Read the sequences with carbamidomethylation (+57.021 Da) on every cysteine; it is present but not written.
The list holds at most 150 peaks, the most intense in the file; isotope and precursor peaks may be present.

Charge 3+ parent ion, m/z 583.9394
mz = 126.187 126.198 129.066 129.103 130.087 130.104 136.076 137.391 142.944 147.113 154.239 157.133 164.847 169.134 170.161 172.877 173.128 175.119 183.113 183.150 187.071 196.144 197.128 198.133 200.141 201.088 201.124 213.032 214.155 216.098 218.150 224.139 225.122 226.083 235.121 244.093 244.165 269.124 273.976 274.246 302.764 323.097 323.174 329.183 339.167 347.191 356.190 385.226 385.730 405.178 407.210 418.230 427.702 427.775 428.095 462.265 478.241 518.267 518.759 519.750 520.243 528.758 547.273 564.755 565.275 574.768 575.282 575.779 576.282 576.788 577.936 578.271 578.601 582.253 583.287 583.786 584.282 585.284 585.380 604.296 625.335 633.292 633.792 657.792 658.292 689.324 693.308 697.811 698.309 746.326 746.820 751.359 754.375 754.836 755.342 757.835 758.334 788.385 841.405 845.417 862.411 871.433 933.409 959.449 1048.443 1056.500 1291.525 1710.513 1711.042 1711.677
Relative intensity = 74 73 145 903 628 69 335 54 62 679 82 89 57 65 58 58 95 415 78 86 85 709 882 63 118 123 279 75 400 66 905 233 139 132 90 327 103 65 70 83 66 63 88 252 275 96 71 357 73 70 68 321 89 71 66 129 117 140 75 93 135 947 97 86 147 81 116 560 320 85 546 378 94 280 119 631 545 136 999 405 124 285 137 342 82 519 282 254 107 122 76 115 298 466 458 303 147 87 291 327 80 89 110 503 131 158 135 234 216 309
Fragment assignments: 147.113 -> y_1; 218.150 -> y_2; 347.191 -> y_3; 418.230 -> y_4; 547.273 -> y_5; 604.296 -> y_6; 751.359 -> y_7; 518.267 -> y_9(2+); 575.779 -> y_10(2+); 633.292 -> y_11(2+); 697.811 -> y_12(2+); 754.836 -> y_13(2+); 356.190 -> b_3; 129.103 -> y_1-H2O; 130.087 -> y_1-NH3; 200.141 -> y_2-H2O; 201.124 -> y_2-NH3; 329.183 -> y_3-H2O; 746.326 -> y_13-NH3(2+); 224.139 -> b_2-H2O; 225.122 -> b_2-NH3; 339.167 -> b_3-NH3; 582.253 -> b_5-H2O; 564.755 -> b_9-H2O(2+); 657.792 -> b_11-H2O(2+); 693.308 -> b_12-H2O(2+); 757.835 -> b_13-H2O(2+); 214.155 -> a_2; 577.936 -> p-H2O(3+); 187.071 -> GE internal; 201.088 -> EA internal; 216.098 -> NE-CO internal; 226.083 -> NE-H2O internal; 244.093 -> NE internal; 405.178 -> FGEA internal; 130.104 -> y_1-H2O+i; 576.282 -> y_10(2+)+i; 576.788 -> y_10(2+)+2i; 578.271 -> p-H2O(3+)+i; 578.601 -> p-H2O(3+)+2i; 633.792 -> y_11(2+)+i; 658.292 -> b_11-H2O(2+)+i; 698.309 -> y_12(2+)+i; 755.342 -> y_13(2+)+i; 758.334 -> b_13-H2O(2+)+i
Call: QLNEDDRQFGEAEAK (99%)
PTMs: none | Chemical formula: C72H112N22O29 | Calculated mass: 1748.7966 Da | Mass error: -0.1 ppm | Share of listed intensity explained: 49% | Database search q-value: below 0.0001 | Protein: Iron-sulfur cluster assembly 2 homolog, mitochondrial (Dmel\CG13623, Q9VC65) | Measured neutral mass: 1748.796 Da | Stretches of unproven order: Q1-L2, R7-Q8

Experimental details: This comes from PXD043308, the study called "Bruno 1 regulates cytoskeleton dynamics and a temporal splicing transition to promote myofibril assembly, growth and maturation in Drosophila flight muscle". This one is from Drosophila melanogaster. Conditions of this sample: material: flight muscle. The digest was prepared with trypsin. MS instrument: Q Exactive HF | fragmentation: HCD.